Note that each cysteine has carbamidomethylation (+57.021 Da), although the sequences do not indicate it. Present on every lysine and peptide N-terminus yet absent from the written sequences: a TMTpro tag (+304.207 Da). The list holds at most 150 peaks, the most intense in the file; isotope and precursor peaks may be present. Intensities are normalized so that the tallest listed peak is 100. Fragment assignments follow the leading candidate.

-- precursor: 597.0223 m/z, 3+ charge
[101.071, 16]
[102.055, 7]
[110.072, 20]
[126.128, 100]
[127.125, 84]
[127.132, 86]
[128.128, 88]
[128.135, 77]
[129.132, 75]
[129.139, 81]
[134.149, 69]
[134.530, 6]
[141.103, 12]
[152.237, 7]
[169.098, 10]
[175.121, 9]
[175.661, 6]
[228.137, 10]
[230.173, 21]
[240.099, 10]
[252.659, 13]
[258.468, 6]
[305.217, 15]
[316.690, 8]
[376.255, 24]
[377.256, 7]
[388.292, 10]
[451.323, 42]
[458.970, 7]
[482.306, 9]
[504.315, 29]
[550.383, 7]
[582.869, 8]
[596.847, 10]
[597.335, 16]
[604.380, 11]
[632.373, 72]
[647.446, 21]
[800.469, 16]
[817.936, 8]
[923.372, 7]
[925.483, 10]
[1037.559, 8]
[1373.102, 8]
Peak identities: imm(Q) (101.071), reporter ion (126.128), reporter ion (127.125), reporter ion (127.132), reporter ion (128.128), reporter ion (128.135), reporter ion (129.132), reporter ion (129.139), reporter ion (134.149), int. PA-CO (141.103), int. PA (169.098), cleaved tag (305.217), b1 (376.255), b1 isotope (377.256), y1 (451.323), b2 (504.315), a3 (604.380), b3 (632.373), y3 (647.446), b5 (800.469)
Suggested sequence: AQQPAPASSPVK 0.99
Mods: only the fixed ones; Molecular formula: C67[13C]14H135N17[15N]4O23; Theoretical neutral mass: 1788.0391 Da; Mass error: +3.3 ppm; Matched intensity: 80%; Cleavages seen: 6 of 11; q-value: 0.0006; Protein match: Myocardin-related transcription factor A (Mrtfa, Q8K4J6); Protein positions: 598-609; Neutral mass: 1788.045 Da; Residues the ladder does not order: P4-A5, P6-S9, P10-V11

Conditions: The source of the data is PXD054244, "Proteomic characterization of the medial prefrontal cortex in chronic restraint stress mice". The sample under study is from Mus musculus. Sample details: material: medial prefrontal cortex. Proteins were subjected to digestion with trypsin. Instrument = Orbitrap Fusion Lumos.